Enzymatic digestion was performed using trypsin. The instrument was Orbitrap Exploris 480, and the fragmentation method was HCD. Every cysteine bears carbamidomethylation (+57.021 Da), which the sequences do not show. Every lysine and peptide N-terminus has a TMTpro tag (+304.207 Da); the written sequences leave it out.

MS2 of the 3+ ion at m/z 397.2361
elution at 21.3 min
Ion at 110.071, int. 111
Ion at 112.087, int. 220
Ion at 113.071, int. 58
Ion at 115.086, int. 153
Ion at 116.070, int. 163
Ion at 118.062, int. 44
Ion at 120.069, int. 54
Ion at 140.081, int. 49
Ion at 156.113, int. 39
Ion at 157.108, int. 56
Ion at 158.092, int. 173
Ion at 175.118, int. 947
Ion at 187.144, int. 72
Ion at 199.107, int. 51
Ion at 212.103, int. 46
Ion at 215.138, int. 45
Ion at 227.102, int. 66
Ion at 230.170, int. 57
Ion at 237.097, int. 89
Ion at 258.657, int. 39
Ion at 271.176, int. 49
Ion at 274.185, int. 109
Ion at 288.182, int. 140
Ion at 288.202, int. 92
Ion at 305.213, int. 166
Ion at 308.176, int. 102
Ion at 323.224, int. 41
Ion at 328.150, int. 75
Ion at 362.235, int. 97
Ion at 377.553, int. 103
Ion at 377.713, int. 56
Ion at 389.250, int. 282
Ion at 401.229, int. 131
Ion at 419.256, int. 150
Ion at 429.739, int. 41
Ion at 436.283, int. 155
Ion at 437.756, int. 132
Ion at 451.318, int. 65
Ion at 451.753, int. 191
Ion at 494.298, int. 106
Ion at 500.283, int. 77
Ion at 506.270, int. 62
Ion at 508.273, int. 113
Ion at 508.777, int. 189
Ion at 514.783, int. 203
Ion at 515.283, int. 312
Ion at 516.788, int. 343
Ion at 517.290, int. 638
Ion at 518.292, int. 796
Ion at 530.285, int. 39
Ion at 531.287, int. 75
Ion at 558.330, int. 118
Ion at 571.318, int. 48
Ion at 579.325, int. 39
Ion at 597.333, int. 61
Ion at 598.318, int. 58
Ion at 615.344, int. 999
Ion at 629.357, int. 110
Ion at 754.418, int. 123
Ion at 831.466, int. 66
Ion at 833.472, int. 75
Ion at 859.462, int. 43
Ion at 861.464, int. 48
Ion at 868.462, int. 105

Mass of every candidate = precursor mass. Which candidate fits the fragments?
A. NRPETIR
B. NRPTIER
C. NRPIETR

Which one? A, NRPETIR. Series b and y, matched ions: 10 for A, 6 for B and 6 for C.

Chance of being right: 99%
Peaks accounted for: 112.087: imm(R-NH3), 157.108: y1-H2O, 158.092: y1-NH3, 175.118: y1, 187.144: int(TI-CO), 199.107: int(PE-CO), 215.138: int(TI), 227.102: int(PE), 271.176: y2-NH3, 288.182: b2 2+, 288.202: y2, 305.213: tag ion, 308.176: y5 2+, 328.150: int(PET), 377.713: y6-NH3 2+, 389.250: y3, 401.229: b4 2+, 419.256: b1, 451.753: b5 2+, 500.283: y4-H2O, 518.292: y4, 558.330: b2-NH3, 597.333: y5-H2O, 598.318: y5-NH3, 615.344: y5, 754.418: y6-NH3